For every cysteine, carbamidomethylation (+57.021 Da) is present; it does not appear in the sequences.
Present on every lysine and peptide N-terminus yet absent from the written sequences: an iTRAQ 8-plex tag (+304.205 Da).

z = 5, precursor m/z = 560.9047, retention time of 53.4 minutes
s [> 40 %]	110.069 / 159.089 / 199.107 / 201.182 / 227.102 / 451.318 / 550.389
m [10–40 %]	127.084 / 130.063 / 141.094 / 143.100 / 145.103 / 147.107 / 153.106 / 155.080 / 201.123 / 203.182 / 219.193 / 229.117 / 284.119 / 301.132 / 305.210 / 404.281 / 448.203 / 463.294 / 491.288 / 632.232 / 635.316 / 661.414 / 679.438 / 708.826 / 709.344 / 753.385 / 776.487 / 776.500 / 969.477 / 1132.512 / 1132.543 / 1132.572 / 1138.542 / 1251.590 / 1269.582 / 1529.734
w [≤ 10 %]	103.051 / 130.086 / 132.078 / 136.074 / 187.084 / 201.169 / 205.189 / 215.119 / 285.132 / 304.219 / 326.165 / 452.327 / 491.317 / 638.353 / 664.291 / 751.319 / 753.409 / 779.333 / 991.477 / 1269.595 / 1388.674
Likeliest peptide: WFDTN[Deamidated]YHFIVPELGPEVK 98%
Mods: deamidation on N5; Molecular formula: C120[13C]14H194N28[15N]2O35; Monoisotopic mass: 2799.4733 Da; Intensity explained: 57%; Observed mass: 2799.487 Da
Assignments: {"110.069": "Imm-H", "136.074": "Imm-Y", "155.080": "internal GP", "159.089": "Imm-W", "199.107": "internal PE-28", "201.123": "internal EV-28", "227.102": "internal PE", "229.117": "internal EV", "285.132": "internal HF", "305.210": "whole tag", "451.318": "y1", "463.294": "a1", "491.288": "b1", "550.389": "y2", "638.353": "b2", "661.414": "y3-18", "679.438": "y3", "708.826": "b8(2+)", "753.385": "b3", "776.487": "y4", "969.477": "b5", "1132.512": "b6", "1251.590": "b7-18", "1269.582": "b7", "1529.734": "b9"}

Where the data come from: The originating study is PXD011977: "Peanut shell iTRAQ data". The specimen is from Arachis hypogaea. Conditions of this sample: run type: fraction series; material: shell; extract: high-pH reversed-phase peptide fraction; itraq channels: mixed treatment conditions. enzyme=trypsin. The instrument used was TripleTOF 5600.